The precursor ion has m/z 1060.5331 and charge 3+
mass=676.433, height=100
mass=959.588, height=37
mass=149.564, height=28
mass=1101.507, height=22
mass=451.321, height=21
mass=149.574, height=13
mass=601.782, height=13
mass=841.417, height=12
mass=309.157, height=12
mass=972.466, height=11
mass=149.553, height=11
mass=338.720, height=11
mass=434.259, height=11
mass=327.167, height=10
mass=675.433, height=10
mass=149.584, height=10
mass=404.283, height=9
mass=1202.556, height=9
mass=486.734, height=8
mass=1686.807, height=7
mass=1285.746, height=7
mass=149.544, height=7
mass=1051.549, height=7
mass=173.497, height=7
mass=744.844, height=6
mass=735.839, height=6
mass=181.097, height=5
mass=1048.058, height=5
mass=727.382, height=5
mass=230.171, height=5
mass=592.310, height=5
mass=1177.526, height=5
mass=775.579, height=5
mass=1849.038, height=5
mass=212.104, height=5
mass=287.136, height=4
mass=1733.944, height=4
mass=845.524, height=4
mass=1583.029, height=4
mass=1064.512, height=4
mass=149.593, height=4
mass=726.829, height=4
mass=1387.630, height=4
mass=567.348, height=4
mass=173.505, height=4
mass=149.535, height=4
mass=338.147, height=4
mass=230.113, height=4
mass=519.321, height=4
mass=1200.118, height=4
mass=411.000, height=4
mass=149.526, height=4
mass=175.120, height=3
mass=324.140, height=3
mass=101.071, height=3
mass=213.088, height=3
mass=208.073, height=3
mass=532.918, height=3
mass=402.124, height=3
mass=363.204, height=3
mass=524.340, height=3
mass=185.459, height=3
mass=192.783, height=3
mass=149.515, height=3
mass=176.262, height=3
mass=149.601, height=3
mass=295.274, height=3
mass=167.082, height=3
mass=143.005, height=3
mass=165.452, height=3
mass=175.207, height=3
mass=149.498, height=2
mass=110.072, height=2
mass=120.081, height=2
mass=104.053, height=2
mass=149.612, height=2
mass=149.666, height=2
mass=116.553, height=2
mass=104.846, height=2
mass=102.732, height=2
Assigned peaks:
y1: 451.321
y3: 676.433
y3^2: 338.720
y6: 959.588
y9: 1285.746
b1: 404.283
b2: 567.348
b3: 727.382
b4: 841.417
b5: 972.466
b6: 1101.507
b7: 1202.556
b9: 1387.630
internal-QT-H2O: 212.104
internal-QT: 230.113
internal-TGQ: 287.136
internal-PTQ-H2O: 309.157
internal-PTQ: 327.167
immonium Q: 101.071
immonium M: 104.053
immonium F: 120.081
Peptide call: (tmtpro)-VYC(cam)NMETGQTC(cam)VFPTQPSVPQK(tmtpro), 0.99
Share of listed intensity explained: 50% | Cleavages seen: 12 of 21 | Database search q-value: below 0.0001 | From protein: Collagen alpha-1(I) chain (Col1a1, P11087) | Residues: 1278-1299 | Observed mass: 3178.577 Da | Order not fixed by the main ion series: G8-Q9, T10-F13, P14-Q16, P17-V19, P20-Q21

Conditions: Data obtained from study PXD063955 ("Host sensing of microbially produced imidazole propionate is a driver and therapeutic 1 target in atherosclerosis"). Material from Mus musculus was analysed. Proteolysis was carried out with trypsin. Fragmentation: HCD; instrument: Orbitrap Fusion.